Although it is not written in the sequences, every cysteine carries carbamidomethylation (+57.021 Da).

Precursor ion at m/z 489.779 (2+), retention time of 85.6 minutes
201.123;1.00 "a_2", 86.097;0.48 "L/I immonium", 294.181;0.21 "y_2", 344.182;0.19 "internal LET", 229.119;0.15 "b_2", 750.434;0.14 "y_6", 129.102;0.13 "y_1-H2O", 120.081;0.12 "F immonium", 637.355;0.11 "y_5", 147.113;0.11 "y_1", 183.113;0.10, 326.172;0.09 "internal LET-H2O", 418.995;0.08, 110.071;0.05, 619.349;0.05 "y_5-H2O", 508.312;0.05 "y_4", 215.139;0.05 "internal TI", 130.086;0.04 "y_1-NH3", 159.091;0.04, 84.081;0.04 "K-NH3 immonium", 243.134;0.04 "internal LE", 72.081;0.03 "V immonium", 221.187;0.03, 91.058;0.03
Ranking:
1) EVLETIFK 0.50
2) EVLETLFK 0.50
Mass alone cannot separate the I and L versions.

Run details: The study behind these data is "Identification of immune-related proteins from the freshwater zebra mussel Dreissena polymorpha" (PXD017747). Sample: Dreissena polymorpha. The peptides come from proteins digested with trypsin. The mass spectrometer was Q Exactive HF.